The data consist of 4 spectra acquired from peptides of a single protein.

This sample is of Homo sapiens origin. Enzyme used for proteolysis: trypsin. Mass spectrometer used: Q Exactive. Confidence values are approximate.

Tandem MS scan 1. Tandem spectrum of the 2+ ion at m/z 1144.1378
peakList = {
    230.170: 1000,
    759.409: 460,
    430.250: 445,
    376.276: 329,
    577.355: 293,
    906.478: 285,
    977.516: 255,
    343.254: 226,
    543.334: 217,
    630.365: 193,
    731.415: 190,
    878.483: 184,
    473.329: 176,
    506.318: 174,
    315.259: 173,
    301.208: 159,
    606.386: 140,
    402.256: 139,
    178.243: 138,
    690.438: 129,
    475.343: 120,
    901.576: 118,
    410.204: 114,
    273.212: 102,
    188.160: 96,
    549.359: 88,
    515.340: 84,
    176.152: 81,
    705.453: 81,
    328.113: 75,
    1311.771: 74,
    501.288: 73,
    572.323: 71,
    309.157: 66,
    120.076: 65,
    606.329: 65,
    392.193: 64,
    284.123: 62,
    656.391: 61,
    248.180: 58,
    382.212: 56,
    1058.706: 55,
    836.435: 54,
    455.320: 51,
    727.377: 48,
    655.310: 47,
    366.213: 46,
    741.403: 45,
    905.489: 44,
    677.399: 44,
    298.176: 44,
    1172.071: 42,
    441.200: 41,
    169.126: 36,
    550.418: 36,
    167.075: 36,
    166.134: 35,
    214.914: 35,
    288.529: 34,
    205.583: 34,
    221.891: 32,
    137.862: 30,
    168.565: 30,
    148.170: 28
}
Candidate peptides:
#1 [+229.1629]-AEISEFAPPNTPVVMVK[+229.1629] (99%)
Assignments:
- tag ion, 230.170
- a1, 273.212
- TPV internal, 298.176
- b1, 301.208
- PPN internal, 309.157
- y1, 376.276
- a2, 402.256
- PPNT internal, 410.204
- b2, 430.250
- y2, 475.343
- a3, 515.340
- b3, 543.334
- PPNTPV internal, 606.329
- y3, 606.386
- b4, 630.365
- y4, 705.453
- a5, 731.415
- b5-H2O, 741.403
- b5, 759.409
- a6, 878.483
- y6, 901.576
- b6, 906.478
- b7, 977.516

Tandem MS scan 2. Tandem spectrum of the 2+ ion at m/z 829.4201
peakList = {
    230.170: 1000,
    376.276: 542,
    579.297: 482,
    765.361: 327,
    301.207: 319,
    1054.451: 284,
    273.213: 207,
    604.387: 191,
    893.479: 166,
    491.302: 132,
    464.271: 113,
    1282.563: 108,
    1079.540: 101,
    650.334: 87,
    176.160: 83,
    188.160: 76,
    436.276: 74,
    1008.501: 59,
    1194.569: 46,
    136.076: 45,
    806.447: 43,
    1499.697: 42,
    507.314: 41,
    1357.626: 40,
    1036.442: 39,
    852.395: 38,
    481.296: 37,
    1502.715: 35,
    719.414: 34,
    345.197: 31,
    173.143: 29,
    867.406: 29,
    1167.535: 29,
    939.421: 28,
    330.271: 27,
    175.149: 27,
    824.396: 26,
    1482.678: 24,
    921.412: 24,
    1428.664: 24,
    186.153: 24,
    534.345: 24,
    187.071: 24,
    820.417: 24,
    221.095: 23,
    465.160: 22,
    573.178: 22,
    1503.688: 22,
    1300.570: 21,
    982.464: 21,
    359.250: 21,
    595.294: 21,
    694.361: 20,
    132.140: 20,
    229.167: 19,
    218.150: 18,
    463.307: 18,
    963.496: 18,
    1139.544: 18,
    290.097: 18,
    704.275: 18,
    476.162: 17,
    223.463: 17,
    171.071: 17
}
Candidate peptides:
#1 [+229.1629]-AYDADSSDIDK[+229.1629] (99%)
Assignments:
- Imm-Y, 136.076
- DA internal, 187.071
- tag ion, 230.170
- a1, 273.213
- DSS internal, 290.097
- b1, 301.207
- y1-NH3, 359.250
- y1, 376.276
- a2, 436.276
- b2, 464.271
- YDAD internal, 465.160
- y2, 491.302
- b3, 579.297
- y3, 604.387
- b4, 650.334
- y4, 719.414
- b5, 765.361
- y5, 806.447
- precursor-H2O 2+, 820.417
- a6, 824.396
- b6, 852.395
- y6, 893.479
- b7-H2O, 921.412
- b7, 939.421
- y7, 1008.501
- b8-H2O, 1036.442
- b8, 1054.451
- y8, 1079.540
- a9, 1139.544
- b9, 1167.535
- y9, 1194.569
- b10, 1282.563
- y10, 1357.626

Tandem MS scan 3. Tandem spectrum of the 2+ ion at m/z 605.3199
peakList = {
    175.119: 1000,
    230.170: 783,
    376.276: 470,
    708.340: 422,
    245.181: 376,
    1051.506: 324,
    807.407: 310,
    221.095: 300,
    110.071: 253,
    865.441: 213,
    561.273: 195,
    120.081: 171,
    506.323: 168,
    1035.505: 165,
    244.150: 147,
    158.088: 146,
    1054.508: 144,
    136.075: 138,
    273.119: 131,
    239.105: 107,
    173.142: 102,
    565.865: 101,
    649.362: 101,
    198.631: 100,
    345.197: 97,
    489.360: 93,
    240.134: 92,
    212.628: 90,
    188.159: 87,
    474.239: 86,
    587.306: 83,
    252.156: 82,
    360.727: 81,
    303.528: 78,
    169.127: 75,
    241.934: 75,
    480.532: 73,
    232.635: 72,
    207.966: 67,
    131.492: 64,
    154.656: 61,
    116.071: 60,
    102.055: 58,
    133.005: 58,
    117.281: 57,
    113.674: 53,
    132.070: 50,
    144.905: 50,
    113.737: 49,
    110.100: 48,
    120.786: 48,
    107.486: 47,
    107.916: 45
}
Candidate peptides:
#1 [+229.1629]-DESFVIDR (99%)
Assignments:
- Imm-E, 102.055
- Imm-F, 120.081
- y1, 175.119
- tag ion, 230.170
- y2-NH3, 273.119
- b1, 345.197
- b2, 474.239
- b3, 561.273
- y5, 649.362
- b4, 708.340
- b5, 807.407
- y7, 865.441

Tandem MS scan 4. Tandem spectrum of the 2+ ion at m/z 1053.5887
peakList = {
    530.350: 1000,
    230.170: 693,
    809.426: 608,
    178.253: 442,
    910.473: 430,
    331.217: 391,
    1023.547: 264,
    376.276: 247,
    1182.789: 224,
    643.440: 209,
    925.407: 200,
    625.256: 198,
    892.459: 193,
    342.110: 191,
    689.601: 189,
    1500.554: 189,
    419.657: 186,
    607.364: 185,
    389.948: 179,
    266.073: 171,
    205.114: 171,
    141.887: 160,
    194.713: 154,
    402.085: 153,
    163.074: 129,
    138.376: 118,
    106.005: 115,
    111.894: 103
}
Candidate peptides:
#1 [+229.1629]-TLYSDTIPEDVLPGK[+229.1629] (99%)
Assignments:
- tag ion, 230.170
- b1, 331.217
- y1, 376.276
- y3, 530.350
- b3, 607.364
- y4, 643.440
- b5, 809.426
- b6-H2O, 892.459
- b6, 910.473
- b7, 1023.547

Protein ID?
Protocadherin Fat 1 (FAT1, Q14517).